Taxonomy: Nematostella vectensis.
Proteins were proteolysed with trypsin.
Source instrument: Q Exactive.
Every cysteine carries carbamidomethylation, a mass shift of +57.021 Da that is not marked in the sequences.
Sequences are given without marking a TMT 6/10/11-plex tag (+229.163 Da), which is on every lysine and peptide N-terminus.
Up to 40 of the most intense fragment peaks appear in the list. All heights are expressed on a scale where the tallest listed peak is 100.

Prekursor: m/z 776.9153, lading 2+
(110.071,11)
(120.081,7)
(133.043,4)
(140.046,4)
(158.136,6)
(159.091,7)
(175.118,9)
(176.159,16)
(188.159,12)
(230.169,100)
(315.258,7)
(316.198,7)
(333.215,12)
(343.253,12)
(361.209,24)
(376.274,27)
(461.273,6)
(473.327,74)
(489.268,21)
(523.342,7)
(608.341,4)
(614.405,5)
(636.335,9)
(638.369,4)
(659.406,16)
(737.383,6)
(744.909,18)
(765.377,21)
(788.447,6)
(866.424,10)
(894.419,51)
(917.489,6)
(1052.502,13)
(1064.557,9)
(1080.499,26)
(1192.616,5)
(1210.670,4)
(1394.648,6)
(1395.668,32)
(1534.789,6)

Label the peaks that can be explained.
376.274 = y1 +K, 473.327 = y2 +P, 659.406 = y3 +W, 788.447 = y4 +E, 917.489 = y5 +E, 1064.557 = y6 +F, 1192.616 = y7 +Q, 361.209 = b1 +M, 489.268 = b2 +Q, 636.335 = b3 +F, 765.377 = b4 +E, 894.419 = b5 +E, 1080.499 = b6 +W, 333.215 = a1, 461.273 = a2, 608.341 = a3, 737.383 = a4, 866.424 = a5, 1052.502 = a6, 120.081 = imm F, 159.091 = imm W, 230.169 = intact tag

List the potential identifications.
1) MQFEEWPK, probability 99%